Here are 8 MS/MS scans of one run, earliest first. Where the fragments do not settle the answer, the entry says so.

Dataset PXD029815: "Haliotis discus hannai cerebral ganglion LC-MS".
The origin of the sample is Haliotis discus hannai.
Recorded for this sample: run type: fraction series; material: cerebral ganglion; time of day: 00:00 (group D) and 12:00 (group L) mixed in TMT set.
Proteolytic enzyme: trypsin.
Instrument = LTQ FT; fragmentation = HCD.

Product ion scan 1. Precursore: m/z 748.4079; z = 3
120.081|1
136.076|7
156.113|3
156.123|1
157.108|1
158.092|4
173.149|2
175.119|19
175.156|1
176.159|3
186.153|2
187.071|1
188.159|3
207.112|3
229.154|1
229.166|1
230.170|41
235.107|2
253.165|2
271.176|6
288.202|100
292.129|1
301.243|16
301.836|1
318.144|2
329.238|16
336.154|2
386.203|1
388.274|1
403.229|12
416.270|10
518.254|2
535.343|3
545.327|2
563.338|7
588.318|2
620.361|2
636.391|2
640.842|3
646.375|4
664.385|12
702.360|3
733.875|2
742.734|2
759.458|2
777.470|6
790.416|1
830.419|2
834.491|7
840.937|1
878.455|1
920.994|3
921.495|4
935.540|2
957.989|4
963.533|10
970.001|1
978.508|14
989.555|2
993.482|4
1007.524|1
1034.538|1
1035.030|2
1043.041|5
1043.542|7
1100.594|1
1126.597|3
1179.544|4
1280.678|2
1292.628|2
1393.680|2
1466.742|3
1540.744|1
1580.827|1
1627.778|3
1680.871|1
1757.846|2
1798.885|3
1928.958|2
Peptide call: no peptide assigned
Observed mass: 2242.202 Da

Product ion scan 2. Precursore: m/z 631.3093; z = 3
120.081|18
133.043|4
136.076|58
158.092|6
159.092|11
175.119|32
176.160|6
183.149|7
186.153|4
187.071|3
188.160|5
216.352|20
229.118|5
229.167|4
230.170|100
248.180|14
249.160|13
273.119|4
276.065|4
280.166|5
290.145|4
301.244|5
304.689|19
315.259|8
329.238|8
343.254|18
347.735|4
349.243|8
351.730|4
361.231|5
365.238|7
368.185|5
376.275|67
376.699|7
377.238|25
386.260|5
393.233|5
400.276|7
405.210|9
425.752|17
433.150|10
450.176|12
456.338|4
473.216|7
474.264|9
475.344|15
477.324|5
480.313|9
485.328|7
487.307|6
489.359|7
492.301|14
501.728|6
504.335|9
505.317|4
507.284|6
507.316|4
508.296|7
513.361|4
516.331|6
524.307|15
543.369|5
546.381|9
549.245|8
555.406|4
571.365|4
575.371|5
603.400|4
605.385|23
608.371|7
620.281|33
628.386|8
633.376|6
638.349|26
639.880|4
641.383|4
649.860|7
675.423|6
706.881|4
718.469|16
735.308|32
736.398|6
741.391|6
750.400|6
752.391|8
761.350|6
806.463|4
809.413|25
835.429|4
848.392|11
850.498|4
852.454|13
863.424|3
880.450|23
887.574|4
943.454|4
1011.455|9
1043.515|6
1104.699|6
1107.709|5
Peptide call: [TMT6plex]-FFNNGAYIDAVC[Carbamidomethyl]DR as its M+1 isotope - very strong
Modified residues: a TMT 6/10/11-plex tag on the N-terminus and carbamidomethylation on C12 | Observed mass: 1890.906 Da (M+1 peak)
Peak assignments:
120.081	imm(F)
133.043	imm(C(cam))
136.076	imm(Y)
158.092	y1-17
175.119	y1
230.170	tag ion
273.119	y2-17
290.145	y2
349.243	a1
377.238	b1
405.210	internal GAYI
433.150	y3-17
450.176	y3
524.307	b2
549.245	y4
620.281	y5
638.349	b3
735.308	y6
752.391	b4
809.413	b5
848.392	y7
852.454	a6
863.424	b6-17
880.450	b6
1011.455	y8
1043.515	b7

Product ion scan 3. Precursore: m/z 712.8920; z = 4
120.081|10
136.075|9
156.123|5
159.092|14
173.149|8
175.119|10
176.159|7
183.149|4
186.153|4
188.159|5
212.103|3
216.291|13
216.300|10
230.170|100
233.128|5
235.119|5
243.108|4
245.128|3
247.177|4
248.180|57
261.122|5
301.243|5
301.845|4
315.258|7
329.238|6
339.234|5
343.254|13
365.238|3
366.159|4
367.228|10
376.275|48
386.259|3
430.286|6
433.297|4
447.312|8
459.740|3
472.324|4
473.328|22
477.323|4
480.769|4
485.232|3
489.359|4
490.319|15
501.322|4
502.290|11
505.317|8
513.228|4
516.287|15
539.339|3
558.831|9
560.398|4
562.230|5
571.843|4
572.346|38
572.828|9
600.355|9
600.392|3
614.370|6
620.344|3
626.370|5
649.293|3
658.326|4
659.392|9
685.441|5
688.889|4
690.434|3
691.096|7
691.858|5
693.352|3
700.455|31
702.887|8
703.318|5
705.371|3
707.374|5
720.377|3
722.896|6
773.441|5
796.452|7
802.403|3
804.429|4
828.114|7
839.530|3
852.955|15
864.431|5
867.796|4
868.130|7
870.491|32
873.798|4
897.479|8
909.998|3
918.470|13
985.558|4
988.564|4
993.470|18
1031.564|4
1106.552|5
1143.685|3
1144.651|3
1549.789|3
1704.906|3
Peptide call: no peptide assigned
Observed mass: 2847.539 Da

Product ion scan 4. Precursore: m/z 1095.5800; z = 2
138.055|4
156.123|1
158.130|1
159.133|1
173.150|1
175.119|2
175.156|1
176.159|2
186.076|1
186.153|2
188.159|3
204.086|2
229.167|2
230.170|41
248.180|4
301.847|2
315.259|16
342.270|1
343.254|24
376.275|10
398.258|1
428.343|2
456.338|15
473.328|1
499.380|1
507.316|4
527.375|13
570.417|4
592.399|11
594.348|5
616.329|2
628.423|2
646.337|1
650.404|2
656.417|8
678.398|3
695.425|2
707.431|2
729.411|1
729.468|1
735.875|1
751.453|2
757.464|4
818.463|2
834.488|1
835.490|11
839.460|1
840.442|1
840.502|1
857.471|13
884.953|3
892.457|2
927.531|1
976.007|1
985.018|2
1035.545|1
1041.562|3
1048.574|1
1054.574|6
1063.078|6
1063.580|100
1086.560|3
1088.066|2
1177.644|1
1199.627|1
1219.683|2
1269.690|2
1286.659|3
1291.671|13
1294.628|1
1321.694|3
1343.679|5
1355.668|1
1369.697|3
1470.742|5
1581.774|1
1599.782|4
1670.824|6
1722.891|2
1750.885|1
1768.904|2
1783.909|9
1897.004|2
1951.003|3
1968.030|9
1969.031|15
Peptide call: [TMT6plex]-ILAETM[Oxidation]SINDQLSMK[TMT6plex] plus a sodium ion in place of a proton (+21.982 Da), site not determined - strong
Observed mass: 2189.145 Da
Peak assignments:
230.170	tag ion
315.259	a1
343.254	b1
376.275	y1
428.343	a2
456.338	b2
499.380	a3
507.316	y2
527.375	b3
594.348	y3
628.423	a4
656.417	b4
707.431	y4
729.468	a5
757.464	b5
818.463	y5-17
835.490	y5
840.502	b6-64
927.531	b7-64
1063.580	precursor-64^2+
1199.627	y8
1286.659	y9
1291.671	b10-64
1355.668	b10
1369.697	y10-64
1470.742	y11-64
1599.782	y12-64
1670.824	y13-64
1750.885	b14-64
1783.909	y14-64

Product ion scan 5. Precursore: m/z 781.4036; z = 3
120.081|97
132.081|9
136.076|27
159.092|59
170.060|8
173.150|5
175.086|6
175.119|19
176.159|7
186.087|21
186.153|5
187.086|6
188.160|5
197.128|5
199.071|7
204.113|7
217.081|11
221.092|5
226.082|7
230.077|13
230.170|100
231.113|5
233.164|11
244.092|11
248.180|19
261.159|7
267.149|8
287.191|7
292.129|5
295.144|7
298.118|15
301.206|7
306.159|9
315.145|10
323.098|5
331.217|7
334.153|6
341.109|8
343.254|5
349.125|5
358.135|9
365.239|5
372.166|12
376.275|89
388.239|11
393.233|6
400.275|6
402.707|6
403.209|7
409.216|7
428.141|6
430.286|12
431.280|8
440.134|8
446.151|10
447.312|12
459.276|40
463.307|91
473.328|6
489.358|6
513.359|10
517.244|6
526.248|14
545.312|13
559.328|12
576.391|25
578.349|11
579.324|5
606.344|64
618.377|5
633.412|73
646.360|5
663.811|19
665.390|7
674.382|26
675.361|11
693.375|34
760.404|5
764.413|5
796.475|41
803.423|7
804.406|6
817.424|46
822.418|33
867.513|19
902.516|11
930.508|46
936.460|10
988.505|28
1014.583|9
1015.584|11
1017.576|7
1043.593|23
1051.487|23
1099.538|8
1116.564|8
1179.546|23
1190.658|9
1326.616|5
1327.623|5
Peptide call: [TMT6plex]-GTAFSENDQFFAYGLSK[TMT6plex] as its M+2 isotope - very strong
Modified residues: a TMT 6/10/11-plex tag on the N-terminus and a TMT 6/10/11-plex tag on K17 | Observed mass: 2341.189 Da (M+2 peak)
Peak assignments:
120.081	imm(F)
136.076	imm(Y)
199.071	internal SE-18
217.081	internal SE
221.092	internal YG
226.082	internal EN-18
230.077	internal ND
230.170	tag ion
244.092	internal EN
267.149	internal FF-28
287.191	b1
292.129	internal AYG
295.144	internal FF
358.135	internal NDQ
376.275	y1
388.239	b2
431.280	a3
446.151	internal SEND
459.276	b3
463.307	y2
576.391	y3
578.349	a4
606.344	b4
633.412	y4
675.361	b5-18
693.375	b5
796.475	y5
804.406	b6-18
822.418	b6
867.513	y6
936.460	b7
1014.583	y7
1015.584	y7 iso1
1051.487	b8
1179.546	b9
1326.616	b10
1327.623	b10 iso1

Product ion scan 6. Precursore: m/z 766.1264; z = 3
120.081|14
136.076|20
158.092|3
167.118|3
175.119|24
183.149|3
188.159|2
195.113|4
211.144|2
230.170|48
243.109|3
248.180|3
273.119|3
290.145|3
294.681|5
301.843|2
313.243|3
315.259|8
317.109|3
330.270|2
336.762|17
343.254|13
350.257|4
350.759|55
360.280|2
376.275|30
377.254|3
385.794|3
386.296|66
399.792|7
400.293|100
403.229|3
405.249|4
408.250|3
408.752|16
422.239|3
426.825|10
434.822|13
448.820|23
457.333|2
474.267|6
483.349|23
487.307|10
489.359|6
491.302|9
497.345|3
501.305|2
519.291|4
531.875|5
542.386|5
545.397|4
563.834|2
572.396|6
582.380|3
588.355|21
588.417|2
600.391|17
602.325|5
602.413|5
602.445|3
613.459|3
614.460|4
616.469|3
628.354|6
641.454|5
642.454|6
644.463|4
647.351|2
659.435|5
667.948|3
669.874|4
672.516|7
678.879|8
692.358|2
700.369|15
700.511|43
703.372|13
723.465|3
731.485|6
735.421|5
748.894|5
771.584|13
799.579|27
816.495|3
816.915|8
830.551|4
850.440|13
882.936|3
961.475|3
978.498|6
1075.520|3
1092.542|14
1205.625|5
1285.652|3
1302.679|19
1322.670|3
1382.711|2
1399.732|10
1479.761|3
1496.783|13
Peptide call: [TMT6plex]-LK[TMT6plex]VPPPLNQFTQALDR as its M+1 isotope - very strong
Modified residues: a TMT 6/10/11-plex tag on the N-terminus and a TMT 6/10/11-plex tag on K2 | Observed mass: 2295.357 Da (M+1 peak)
Peak assignments:
120.081	imm(F)
158.092	y1-17
167.118	internal PP-28
175.119	y1
183.149	internal PL-28
195.113	internal PP
211.144	internal PL
230.170	tag ion
243.109	internal NQ
273.119	y2-17
290.145	y2
315.259	a1
343.254	b1
350.759	b2^2+
400.293	b3^2+
403.229	y3
405.249	internal PPPL
422.239	internal PPLN
448.820	b4^2+
457.333	internal K[TMT6plex]V
474.267	y4
497.345	b5^2+
519.291	internal PPPLN
602.325	y5
602.413	b7^2+
647.351	internal PPPLNQ
659.435	b8^2+
672.516	a2
700.369	y12^2+
700.511	b2
703.372	y6
723.465	b9^2+
748.894	y13^2+
771.584	a3
799.579	b3
850.440	y7
961.475	y8-17
978.498	y8
1075.520	y9-17
1092.542	y9
1205.625	y10
1285.652	y11-17
1302.679	y11
1382.711	y12-17
1399.732	y12
1479.761	y13-17
1496.783	y13

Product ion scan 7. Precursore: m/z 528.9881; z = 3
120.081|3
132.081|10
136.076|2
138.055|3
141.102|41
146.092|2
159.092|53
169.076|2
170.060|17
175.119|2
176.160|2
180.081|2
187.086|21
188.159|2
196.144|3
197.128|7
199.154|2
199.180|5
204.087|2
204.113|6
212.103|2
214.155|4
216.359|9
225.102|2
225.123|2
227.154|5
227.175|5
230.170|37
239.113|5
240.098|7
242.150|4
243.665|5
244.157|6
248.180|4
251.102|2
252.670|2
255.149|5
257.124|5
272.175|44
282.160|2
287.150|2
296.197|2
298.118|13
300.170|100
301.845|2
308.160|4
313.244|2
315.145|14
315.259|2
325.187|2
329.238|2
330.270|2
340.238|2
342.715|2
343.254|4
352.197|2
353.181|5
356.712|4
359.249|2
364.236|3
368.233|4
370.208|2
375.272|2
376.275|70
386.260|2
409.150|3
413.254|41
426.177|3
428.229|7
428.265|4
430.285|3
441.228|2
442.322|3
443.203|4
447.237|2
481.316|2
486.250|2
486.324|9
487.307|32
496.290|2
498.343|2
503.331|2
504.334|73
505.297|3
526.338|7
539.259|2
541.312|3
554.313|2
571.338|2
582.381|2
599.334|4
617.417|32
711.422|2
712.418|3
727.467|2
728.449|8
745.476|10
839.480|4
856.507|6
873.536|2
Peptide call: IWILWQQLQK[TMT6plex] - very strong
Modified residues: a TMT 6/10/11-plex tag on K10 | Observed mass: 1583.942 Da
Peak assignments:
159.092	imm(W)
199.180	internal IL-28
214.155	internal QL-28
227.175	internal IL
230.170	tag ion
242.150	internal QL
244.157	y2-17^2+
252.670	y2^2+
257.124	internal QQ
272.175	a2
282.160	b2-18
287.150	internal WQ-28
300.170	b2
315.145	internal WQ
359.249	y1-17
370.208	internal QQL
376.275	y1
413.254	b3
428.229	internal LWQ
443.203	internal WQQ
486.324	y2-18
487.307	y2-17
498.343	a4
504.334	y2
526.338	b4
541.312	internal ILWQ
599.334	internal WILW
617.417	y3
712.418	b5
727.467	y4-18
728.449	y4-17
745.476	y4
856.507	y5-17
873.536	y5

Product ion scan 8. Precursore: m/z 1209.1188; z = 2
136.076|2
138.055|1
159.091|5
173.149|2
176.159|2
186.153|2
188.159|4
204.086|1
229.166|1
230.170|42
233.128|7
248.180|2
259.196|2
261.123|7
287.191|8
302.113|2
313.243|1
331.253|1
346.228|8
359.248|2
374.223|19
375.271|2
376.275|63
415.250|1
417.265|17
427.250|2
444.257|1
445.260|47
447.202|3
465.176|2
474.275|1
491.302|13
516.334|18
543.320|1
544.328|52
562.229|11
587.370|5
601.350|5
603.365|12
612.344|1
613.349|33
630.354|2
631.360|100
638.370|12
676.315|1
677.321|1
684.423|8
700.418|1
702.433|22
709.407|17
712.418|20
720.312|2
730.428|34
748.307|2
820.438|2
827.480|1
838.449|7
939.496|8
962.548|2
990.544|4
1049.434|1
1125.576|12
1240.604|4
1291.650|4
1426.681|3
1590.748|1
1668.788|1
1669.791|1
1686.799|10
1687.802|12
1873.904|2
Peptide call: [TMT6plex]-GSAVSVPYWDWTEAFDK[TMT6plex] as its M+1 isotope - very strong
Modified residues: a TMT 6/10/11-plex tag on the N-terminus and a TMT 6/10/11-plex tag on K17 | Observed mass: 2416.223 Da (M+1 peak)
Peak assignments:
136.076	imm(Y)
159.091	imm(W)
230.170	tag ion
233.128	internal PY-28
259.196	a1
261.123	internal PY
287.191	b1
302.113	internal WD
346.228	a2
359.248	y1-17
374.223	b2
376.275	y1
417.265	a3
427.250	b3-18
445.260	b3
447.202	internal PYW
465.176	internal YWD
474.275	y2-17
491.302	y2
516.334	a4
544.328	b4
562.229	internal PYWD
603.365	a5
613.349	b5-18
631.360	b5
638.370	y3
702.433	a6
709.407	y4
712.418	b6-18
730.428	b6
748.307	internal PYWDW
820.438	y5-18
827.480	b7
838.449	y5
939.496	y6
962.548	a8
990.544	b8
1125.576	y7
1240.604	y8
1291.650	b10
1426.681	y9
1668.788	y11-18
1669.791	y11-18 iso1
1686.799	y11
1687.802	y11 iso1